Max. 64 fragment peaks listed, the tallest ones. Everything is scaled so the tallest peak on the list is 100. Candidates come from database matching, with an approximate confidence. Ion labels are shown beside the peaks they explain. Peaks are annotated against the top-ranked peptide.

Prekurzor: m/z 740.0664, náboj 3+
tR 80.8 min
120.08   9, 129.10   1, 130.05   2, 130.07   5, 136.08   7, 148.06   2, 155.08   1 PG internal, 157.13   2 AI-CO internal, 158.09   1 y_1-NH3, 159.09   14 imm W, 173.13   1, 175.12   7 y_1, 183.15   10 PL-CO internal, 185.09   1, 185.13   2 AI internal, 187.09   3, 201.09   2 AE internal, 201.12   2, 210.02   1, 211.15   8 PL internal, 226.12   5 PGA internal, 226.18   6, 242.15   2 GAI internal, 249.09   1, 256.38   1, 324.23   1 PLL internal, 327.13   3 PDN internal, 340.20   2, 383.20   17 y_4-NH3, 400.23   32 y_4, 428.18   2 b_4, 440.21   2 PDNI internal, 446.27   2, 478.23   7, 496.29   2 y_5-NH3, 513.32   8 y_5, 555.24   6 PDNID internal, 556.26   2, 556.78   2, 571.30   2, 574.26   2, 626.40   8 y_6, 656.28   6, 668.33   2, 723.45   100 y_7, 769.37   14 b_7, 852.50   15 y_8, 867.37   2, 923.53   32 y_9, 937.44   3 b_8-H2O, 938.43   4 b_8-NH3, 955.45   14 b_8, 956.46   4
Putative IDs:
#1 TPDNIDIWVGAIAEPLLPGAR - very strong, 99%
Modifications: none; Monoisotopic mass: 2217.1794 Da; Intensity explained: 81%; Backbone bonds with an ion: 10 of 20; Protein match: Eosinophil peroxidase (Epx, P49290); Position in protein: 609-629; Protein's organism: Mus musculus

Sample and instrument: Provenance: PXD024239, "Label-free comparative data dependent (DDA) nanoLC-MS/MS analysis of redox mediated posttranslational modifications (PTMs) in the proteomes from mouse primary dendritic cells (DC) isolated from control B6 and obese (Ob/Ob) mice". The analysed material came from Mus musculus. Digestion of the proteins employed trypsin. Instrument used: Q Exactive HF.